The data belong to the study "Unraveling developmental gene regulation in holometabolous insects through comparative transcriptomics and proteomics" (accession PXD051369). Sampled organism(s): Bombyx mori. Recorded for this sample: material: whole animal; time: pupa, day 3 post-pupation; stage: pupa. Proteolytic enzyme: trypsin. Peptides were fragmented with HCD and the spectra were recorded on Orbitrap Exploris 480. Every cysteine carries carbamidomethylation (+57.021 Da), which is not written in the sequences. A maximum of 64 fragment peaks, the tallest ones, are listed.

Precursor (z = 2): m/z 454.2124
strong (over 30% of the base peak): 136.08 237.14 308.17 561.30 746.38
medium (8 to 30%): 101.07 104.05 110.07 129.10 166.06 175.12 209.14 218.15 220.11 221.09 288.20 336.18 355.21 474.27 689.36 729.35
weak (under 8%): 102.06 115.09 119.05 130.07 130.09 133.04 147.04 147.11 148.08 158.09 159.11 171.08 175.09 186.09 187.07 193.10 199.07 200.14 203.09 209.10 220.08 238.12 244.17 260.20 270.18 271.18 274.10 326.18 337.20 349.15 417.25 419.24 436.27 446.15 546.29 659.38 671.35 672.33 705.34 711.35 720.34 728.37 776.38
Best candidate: MASDQDLK
Confidence: strong, 90%
Close rivals: none
Modified residues: none
Elemental formula: C36H62N10O15S
Theoretical neutral mass: 906.4117 Da
Precursor error: -1.6 ppm
Intensity explained: 10%
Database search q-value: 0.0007
Observed mass: 906.410 Da
Order not fixed by the main ion series: S3-D6
Fragment ions: 147.11 (y1), 260.20 (y2), 705.34 (y6), 776.38 (y7), 203.09 (b2), 129.10 (y1-H2O), 130.09 (y1-NH3), 175.09 (a2), 101.07 (imm Q), 104.05 (imm M)